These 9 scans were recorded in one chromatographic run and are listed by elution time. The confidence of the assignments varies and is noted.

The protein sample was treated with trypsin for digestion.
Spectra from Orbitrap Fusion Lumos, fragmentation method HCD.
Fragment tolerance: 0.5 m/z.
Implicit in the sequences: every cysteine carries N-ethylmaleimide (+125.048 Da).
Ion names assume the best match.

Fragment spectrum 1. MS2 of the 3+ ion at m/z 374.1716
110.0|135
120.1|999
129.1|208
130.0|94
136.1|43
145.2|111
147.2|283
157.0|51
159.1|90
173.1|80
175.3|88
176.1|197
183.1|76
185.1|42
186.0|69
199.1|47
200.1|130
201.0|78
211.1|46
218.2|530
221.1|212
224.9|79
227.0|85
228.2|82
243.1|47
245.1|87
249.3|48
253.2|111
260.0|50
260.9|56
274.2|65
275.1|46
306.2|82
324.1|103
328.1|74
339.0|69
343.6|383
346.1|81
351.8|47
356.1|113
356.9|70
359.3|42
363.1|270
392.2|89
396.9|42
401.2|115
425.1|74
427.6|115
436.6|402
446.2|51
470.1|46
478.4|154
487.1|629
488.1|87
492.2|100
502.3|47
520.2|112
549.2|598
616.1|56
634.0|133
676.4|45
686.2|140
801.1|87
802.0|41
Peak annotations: -
Putative peptide: none found
Neutral mass: 1119.493 Da

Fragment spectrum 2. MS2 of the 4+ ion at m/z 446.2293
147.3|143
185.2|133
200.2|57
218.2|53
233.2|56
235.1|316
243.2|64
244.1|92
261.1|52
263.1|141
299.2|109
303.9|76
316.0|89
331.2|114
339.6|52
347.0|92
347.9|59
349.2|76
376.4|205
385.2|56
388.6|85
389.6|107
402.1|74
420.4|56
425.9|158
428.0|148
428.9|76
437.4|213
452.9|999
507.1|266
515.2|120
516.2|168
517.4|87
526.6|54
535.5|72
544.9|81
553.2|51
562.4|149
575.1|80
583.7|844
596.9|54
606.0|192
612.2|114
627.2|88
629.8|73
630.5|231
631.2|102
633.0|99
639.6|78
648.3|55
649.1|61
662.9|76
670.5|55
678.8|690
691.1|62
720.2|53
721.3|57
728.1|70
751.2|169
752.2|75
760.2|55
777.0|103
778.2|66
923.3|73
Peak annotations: 147.3 is y1+ +K, 218.2 is y2+ +A, 331.2 is y3+ +I, 299.2 is y5++ +HE, 376.4 is y7++ +PG, 630.5 is y12++, 678.8 is y13++ +P, 452.9 is y13+++, 760.2 is y14++ +Y, 263.1 is b2+ +VY, 516.2 is b9++, 235.1 is a2+, 507.1 is b9-H2O++ or y14+++
Putative peptide: VYYPGLNSHPGHEIAK 95%
Formula: C82H120N22O23
Precursor error: -0.9 ppm
Neutral mass: 1780.888 Da

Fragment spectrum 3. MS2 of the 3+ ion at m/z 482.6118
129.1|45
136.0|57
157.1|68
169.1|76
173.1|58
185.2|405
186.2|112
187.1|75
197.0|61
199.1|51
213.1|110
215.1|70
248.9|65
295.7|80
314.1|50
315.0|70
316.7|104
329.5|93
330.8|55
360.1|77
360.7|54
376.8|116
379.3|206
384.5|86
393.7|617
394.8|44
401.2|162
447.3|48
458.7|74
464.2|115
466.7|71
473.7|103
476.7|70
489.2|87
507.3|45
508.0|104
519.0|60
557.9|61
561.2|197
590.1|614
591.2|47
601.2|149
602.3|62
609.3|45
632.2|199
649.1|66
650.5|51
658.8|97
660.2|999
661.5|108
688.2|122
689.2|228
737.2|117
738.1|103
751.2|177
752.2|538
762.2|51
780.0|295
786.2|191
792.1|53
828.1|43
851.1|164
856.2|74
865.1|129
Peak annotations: 360.1 is y3+ +GRK, 489.2 is y4+ +E, 590.1 is y5+ +T, 689.2 is y6+ +V, 786.2 is y7+ +P, 393.7 is y7++, 561.2 is b5+, 660.2 is b6+ +V, 379.3 is b7++ +P, 295.7 is y5++ or y8+++, 591.2 is y5+ iso1
Putative peptide: FRISGVPVTEGRK 90%
Formula: C64H108N20O18
Precursor error: -1.0 ppm
Neutral mass: 1444.814 Da

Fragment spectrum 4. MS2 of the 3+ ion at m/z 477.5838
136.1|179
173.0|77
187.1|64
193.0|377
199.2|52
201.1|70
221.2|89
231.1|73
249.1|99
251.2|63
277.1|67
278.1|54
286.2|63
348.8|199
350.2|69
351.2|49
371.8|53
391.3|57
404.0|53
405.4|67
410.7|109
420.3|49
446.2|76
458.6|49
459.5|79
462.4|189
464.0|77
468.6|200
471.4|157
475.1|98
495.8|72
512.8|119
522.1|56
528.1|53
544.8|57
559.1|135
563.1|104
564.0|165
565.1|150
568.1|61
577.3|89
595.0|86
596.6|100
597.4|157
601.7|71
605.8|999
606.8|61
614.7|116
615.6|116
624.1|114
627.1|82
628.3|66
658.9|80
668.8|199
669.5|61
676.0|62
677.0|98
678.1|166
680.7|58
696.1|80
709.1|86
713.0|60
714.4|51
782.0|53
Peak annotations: 446.2 is y4+, 348.8 is y6++ +HI, 462.4 is y8++ +LN, 512.8 is y9++ +T, 577.3 is y10++ +E, 605.8 is y11++ +G, 221.2 is b2+ +GY, 193.0 is a2+, 136.1 is imm Y
Putative peptide: GYGETLNHISALR 95%
Formula: C62H99N19O20
Precursor error: -1.3 ppm
Neutral mass: 1429.730 Da

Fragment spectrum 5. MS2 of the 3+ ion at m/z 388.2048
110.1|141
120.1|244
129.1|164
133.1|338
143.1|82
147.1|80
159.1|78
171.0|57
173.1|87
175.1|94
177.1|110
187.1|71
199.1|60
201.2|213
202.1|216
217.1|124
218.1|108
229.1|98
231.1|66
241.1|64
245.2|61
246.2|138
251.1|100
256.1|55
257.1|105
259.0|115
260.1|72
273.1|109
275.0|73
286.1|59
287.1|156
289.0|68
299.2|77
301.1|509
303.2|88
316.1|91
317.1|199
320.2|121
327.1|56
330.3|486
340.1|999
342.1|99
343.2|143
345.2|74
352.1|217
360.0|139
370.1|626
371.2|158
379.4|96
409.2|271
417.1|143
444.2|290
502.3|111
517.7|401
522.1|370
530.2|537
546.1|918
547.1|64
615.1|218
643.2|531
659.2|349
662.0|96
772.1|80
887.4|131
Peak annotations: 175.1 is y1+ +R, 246.2 is y2+ +A, 409.2 is y3+ +Y, 522.1 is y4+ +I, 659.2 is y5+ +H, 330.3 is y5++, 887.4 is y7+ +DL, 444.2 is y7++, 517.7 is y8++ +F, 546.1 is y9++ +G, 129.1 is b2+ +AG, 229.1 is y2-NH3+, 110.1 is imm H, 120.1 is imm F
Putative peptide: AGFDLHIYAR 99%
Formula: C54H79N15O14
Precursor error: -0.4 ppm
Neutral mass: 1161.593 Da

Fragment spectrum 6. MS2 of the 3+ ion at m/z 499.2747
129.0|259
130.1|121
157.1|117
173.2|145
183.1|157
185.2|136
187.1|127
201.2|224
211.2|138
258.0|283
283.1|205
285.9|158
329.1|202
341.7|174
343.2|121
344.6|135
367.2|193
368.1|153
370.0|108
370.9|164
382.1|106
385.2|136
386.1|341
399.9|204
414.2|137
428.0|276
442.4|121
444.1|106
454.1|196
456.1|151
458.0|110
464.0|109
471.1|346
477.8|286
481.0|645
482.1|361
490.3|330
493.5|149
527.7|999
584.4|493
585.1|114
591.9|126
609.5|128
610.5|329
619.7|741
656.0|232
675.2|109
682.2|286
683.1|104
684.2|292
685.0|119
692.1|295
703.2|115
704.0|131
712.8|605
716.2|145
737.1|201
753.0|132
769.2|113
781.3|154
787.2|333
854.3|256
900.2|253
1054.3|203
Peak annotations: 682.2 is y6+, 341.7 is y6++, 854.3 is y8+ +DG, 428.0 is y8++, 1054.3 is y10+ +TV, 527.7 is y10++, 584.4 is y11++ +I, 619.7 is y12++ +A, 684.2 is y13++ +E, 712.8 is y14++ +G, 258.0 is b3+ +AGE, 329.1 is b4+ +A, 343.2 is y3-H2O+, 129.0 is b2+ or y1-H2O+, 370.0 is y7++ or b8-H2O++, 675.2 is b14++ or y13-H2O++, 493.5 is parent-H2O+++, 683.1 is y6+ iso1
Putative peptide: AGEAITVDGHAITLK 95%
Formula: C65H110N18O22
Precursor error: -1.3 ppm
Neutral mass: 1494.802 Da

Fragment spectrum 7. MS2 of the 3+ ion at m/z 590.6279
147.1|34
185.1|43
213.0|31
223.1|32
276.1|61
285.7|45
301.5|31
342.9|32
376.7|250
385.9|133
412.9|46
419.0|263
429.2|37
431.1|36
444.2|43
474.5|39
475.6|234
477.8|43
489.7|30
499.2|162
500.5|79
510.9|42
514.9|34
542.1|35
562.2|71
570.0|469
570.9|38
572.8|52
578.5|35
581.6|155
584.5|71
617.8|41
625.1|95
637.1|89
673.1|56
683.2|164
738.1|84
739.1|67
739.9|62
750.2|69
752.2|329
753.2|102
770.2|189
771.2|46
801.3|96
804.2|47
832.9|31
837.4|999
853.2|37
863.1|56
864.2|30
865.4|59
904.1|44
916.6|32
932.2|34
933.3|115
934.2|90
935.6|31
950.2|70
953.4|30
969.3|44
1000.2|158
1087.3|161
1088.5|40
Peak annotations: -
Putative peptide: not identified
Neutral mass: 1768.862 Da

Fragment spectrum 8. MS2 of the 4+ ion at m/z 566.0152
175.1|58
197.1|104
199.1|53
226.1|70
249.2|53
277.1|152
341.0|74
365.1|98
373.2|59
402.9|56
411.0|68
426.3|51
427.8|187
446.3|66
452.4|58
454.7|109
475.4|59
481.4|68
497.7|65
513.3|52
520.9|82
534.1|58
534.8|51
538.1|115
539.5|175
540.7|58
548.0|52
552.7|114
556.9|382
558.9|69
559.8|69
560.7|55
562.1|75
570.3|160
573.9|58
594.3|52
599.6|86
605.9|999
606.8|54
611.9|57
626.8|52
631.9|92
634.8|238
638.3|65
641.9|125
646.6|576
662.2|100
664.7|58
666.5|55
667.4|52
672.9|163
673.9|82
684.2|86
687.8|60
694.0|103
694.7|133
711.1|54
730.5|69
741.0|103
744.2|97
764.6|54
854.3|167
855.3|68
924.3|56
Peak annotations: -
Putative peptide: no confident match
Neutral mass: 2260.032 Da

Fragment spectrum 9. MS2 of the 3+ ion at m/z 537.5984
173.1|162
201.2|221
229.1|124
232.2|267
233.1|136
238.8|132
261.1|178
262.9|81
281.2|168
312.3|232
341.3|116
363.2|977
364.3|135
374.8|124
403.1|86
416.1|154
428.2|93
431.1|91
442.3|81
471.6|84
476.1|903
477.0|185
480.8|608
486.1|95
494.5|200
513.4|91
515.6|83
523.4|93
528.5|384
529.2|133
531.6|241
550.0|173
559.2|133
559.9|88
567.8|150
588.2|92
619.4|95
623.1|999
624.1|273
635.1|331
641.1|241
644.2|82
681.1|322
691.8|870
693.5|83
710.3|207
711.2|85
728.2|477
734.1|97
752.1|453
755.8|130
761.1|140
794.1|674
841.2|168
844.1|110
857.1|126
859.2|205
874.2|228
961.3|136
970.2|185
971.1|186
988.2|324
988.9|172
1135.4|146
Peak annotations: -
Putative peptide: unassigned
Neutral mass: 1609.773 Da